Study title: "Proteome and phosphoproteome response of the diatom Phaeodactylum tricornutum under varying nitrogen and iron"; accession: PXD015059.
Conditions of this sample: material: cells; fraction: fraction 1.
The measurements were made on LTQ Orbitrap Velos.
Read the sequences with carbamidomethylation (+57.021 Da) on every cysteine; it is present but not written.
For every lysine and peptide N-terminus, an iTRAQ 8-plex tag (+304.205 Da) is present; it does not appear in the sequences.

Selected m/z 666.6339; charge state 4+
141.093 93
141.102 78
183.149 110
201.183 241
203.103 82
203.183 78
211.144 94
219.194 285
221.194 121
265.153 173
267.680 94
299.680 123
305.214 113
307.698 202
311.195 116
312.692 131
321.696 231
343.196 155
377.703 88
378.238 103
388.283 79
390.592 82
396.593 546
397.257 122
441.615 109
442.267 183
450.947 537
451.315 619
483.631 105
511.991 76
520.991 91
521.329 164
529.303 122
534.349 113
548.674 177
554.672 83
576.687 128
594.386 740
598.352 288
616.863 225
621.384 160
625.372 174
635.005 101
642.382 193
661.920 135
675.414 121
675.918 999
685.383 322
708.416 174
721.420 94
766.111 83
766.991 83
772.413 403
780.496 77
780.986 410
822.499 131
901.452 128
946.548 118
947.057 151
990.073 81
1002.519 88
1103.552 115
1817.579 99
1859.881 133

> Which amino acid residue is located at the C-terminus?
K, lysine.

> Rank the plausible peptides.
HSIIKYPLTTESSM[Oxidation]K
Posterior probability: 0.99

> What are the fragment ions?
b6^2 (675.918), b5^2 (594.386), y1 (451.315), b5^3 (396.593), b6^3 (450.947), b8^2 (780.986), y4 (772.413), y3 (685.383), y2 (598.352), b3^2 (321.696), b3 (642.382), b1 (442.267), y4-64 (708.416), b2^2 (265.153), b8^3+i (521.329), y3-64 (621.384), y3^2 (343.196), b11^2+i (947.057), b3-18^2 (312.692), b9-18^2 (822.499), y5 (901.452), y2^2 (299.680), b2 (529.303), b11^2 (946.548), y3-64^2 (311.195), y7 (1103.552), tag ion (305.214), y2-64 (534.349), int PL-28 (183.149), b4^2 (378.238), int PL (211.144), y2-64^2 (267.680), b8^3 (520.991), y4-18^2 (377.703), y6 (1002.519), b9^3 (554.672), int TT (203.103), b12^2 (990.073)

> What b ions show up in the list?
b1, b2, b3, b4, b5, b6, b8, b9, b11 and b12.

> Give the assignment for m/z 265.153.
Ion: b2^2. m/z: 265.153. Corresponds to the first 2 residues (HS), charge 2+.